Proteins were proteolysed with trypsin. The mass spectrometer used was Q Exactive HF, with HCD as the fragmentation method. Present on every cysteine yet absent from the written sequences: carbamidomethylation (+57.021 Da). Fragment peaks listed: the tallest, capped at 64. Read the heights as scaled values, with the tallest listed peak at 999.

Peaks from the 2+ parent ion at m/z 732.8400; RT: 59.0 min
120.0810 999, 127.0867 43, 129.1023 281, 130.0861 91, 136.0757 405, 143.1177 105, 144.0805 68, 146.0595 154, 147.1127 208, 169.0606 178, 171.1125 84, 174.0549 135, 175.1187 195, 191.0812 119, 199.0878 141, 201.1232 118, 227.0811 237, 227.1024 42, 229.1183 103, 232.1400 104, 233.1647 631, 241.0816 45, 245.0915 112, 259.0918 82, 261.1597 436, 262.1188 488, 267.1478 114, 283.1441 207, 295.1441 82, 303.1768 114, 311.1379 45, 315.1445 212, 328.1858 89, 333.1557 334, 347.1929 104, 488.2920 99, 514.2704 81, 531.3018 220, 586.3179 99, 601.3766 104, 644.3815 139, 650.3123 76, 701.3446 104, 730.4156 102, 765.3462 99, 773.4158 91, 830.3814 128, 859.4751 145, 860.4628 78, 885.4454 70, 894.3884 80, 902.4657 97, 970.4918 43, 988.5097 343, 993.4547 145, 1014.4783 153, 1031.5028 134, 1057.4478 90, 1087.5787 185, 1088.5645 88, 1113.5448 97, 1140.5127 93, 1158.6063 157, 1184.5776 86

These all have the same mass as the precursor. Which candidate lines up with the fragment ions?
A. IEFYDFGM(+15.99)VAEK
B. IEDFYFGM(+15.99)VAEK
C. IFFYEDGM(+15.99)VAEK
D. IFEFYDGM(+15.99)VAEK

Which one? C, IFFYEDGM(+15.99)VAEK. b and y ions matched to peaks: 3 for A, 3 for B, 7 for C and 5 for D.

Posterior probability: 0.99
Identified fragments: 120.08 -> imm. F | 129.10 -> y_1-18 | 130.09 -> y_1-17 | 136.08 -> imm. Y | 147.11 -> y_1 | 233.16 -> a_2 | 261.16 -> b_2 | 347.19 -> y_3 | 586.32 -> y_6-64 | 650.31 -> y_6 | 701.34 -> y_7-64 | 765.35 -> y_7 | 894.39 -> y_8 | 993.45 -> y_9-64 | 1057.45 -> y_9